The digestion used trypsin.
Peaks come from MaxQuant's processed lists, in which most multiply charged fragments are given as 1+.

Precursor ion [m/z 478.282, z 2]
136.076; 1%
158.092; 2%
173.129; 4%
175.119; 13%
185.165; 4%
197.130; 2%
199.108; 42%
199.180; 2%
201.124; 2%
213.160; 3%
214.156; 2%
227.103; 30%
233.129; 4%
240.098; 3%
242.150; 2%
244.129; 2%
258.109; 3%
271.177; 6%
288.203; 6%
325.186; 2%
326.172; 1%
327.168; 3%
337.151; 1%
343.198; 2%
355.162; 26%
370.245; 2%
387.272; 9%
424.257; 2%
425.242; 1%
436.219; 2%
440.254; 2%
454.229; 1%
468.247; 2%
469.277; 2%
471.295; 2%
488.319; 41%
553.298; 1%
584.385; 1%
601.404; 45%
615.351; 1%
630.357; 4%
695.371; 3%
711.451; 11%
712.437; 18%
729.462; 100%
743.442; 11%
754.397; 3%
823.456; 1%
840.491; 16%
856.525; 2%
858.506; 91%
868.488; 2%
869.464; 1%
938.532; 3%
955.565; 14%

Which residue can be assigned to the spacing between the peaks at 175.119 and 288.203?
The gap is 113.084, which matches leucine or isoleucine (L/I), residue mass 113.084.

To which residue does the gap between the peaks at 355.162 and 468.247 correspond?
Gap of 113.085 observed, consistent with residue mass 113.084 for leucine or isoleucine (L/I).

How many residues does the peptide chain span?
It contains 8 residues.

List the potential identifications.
PEQITVLR
Confidence in the match: almost certain
Runners-up: none in contention

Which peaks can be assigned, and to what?
729.462 (y_6), 858.506 (y_7), 601.404 (y_5), 199.108 (a_2), 488.319 (y_4), 227.103 (b_2), 355.162 (b_3), 712.437 (y_6-NH3), 840.491 (y_7-H2O), 175.119 (y_1), 711.451 (y_6-H2O), 387.272 (y_3), 271.177 (y_2-NH3), 288.203 (y_2), 173.129 (internal TV-CO), 185.165 (internal VL-CO), 213.160 (internal VL), 240.098 (internal EQ-H2O), 327.168 (a_3), 258.109 (internal EQ), 325.186 (internal QIT-H2O), 469.277 (precursor-H2O 2+), 158.092 (y_1-NH3), 214.156 (internal QI-CO), 468.247 (b_4), 343.198 (internal QIT), 201.124 (internal TV), 242.150 (internal QI), 440.254 (a_4), 370.245 (y_3-NH3), 471.295 (y_4-NH3), 337.151 (b_3-H2O)